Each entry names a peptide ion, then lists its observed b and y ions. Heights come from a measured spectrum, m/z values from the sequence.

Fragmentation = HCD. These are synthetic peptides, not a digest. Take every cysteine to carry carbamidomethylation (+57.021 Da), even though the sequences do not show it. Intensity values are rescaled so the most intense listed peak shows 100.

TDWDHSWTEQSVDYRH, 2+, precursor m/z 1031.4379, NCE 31
156.077 Th / 16 y1
217.082 Th / 5 b2
312.178 Th / 10 y2
403.161 Th / 2 b3
475.241 Th / 100 y3
518.188 Th / 6 b4
590.268 Th / 19 y4
655.247 Th / 30 b5
689.337 Th / 6 y5
704.318 Th / 7 y11 2+
742.279 Th / 34 b6
772.847 Th / 30 y12 2+
776.369 Th / 17 y6
830.361 Th / 9 y13 2+
904.427 Th / 17 y7
923.401 Th / 22 y14 2+
928.358 Th / 11 b7
953.903 Th / 14 b15 2+
1029.406 Th / 6 b8
1033.470 Th / 18 y8
1134.517 Th / 34 y9
1158.449 Th / 6 b9
1286.507 Th / 4 b10
1320.597 Th / 30 y10
1373.539 Th / 3 b11
1407.629 Th / 37 y11
1544.688 Th / 6 y12
1587.635 Th / 7 b13
1659.715 Th / 2 y13

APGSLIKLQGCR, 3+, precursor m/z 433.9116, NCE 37
169.097 Th / 8 b2
175.119 Th / 12 y1
226.119 Th / 1 b3
335.150 Th / 2 y2
381.208 Th / 25 y6 2+
392.171 Th / 34 y3
437.750 Th / 10 y7 2+
494.292 Th / 3 y8 2+
520.230 Th / 61 y4
537.808 Th / 6 y9 2+
566.319 Th / 26 y10 2+
614.845 Th / 1 y11 2+
633.314 Th / 100 y5
761.409 Th / 92 y6
874.493 Th / 33 y7
987.577 Th / 3 y8
1074.609 Th / 1 y9
1131.630 Th / 3 y10

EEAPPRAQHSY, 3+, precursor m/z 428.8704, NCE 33
182.081 Th / 26 y1
259.092 Th / 7 b2
269.113 Th / 39 y2
381.188 Th / 2 y6 2+
406.172 Th / 9 y3
429.714 Th / 62 y7 2+
478.241 Th / 100 y8 2+
513.759 Th / 18 y9 2+
761.369 Th / 4 y6
858.422 Th / 53 y7
955.474 Th / 7 y8